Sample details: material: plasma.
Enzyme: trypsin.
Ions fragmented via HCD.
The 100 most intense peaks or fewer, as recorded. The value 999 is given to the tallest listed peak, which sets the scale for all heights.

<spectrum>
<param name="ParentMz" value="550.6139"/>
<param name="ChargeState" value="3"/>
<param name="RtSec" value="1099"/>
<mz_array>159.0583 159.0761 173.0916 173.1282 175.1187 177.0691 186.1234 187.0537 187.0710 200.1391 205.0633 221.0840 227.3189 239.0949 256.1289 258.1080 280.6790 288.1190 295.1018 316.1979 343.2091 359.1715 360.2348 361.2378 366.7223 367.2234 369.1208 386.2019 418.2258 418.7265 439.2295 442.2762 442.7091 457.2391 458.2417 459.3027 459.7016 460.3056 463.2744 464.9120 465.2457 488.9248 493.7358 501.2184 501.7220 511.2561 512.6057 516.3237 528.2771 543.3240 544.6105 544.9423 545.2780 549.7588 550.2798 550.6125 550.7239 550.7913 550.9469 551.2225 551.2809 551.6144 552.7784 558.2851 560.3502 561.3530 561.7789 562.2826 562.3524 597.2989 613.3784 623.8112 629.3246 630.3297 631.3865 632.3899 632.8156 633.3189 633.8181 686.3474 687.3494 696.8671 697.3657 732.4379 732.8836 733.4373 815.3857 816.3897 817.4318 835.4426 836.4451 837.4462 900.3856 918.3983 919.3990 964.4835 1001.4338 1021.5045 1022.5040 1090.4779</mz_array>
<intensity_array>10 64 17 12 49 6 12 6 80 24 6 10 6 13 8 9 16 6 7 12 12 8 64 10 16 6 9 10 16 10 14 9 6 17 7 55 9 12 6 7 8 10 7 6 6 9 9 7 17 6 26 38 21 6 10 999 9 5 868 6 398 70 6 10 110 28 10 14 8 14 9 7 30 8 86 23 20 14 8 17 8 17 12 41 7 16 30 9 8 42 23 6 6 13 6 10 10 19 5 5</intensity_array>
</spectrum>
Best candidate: DAAKAATGECTATVGKR (prob. 99%)
Modifications: none; Calculated mass: 1648.8203 Da; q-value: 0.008
Annotation:
159.0761  a2
173.0916  internal AT
175.1187  y1
177.0691  internal CT-CO
186.1234  internal GK
187.0537  internal CT-H2O
187.0710  b2
200.1391  internal AK
205.0633  internal CT
256.1289  b6-NH3²⁺
258.1080  b3
280.6790  y5²⁺
288.1190  internal TGE
316.1979  y6²⁺
343.2091  y3-NH3
360.2348  y3
361.2378  y3 13C
366.7223  y7²⁺
367.2234  y7²⁺ 13C
386.2019  b4
418.2258  y8²⁺
418.7265  y8²⁺ 13C
439.2295  b5-H2O
442.2762  y4-NH3
457.2391  b5
458.2417  b5 13C
459.3027  y4
459.7016  b10²⁺
460.3056  y4 13C
464.9120  y14³⁺
465.2457  y14³⁺ 13C
501.2184  b11-H2O²⁺
501.7220  b11-H2O²⁺ 13C
511.2561  y10²⁺
528.2771  b6
543.3240  y5-NH3
544.6105  precursor-H2O³⁺
544.9423  precursor-NH3³⁺
545.2780  precursor-NH3³⁺ 13C
550.6125  precursor³⁺
550.9469  precursor³⁺ 13C
551.2809  precursor³⁺ 13C2
551.6144  precursor³⁺ 13C3
552.7784  y11-H2O²⁺
560.3502  y5
561.3530  y5 13C
561.7789  y11²⁺
562.3524  y5 13C2
597.2989  y12²⁺
613.3784  y6-H2O
623.8112  y13-H2O²⁺
629.3246  b7
630.3297  b7 13C
631.3865  y6
632.3899  y6 13C
632.8156  y13²⁺
633.3189  y13²⁺ 13C
633.8181  y13²⁺ 13C2
686.3474  b8
687.3494  b8 13C
696.8671  y14²⁺
697.3657  y14²⁺ 13C
732.4379  y7
733.4373  y7 13C
815.3857  b9
816.3897  b9 13C
817.4318  y8-H2O
835.4426  y8
836.4451  y8 13C
837.4462  y8 13C2
900.3856  b10-H2O
918.3983  b10
919.3990  b10 13C
964.4835  y9
1001.4338  b11-H2O
1021.5045  y10
1022.5040  y10 13C
1090.4779  b12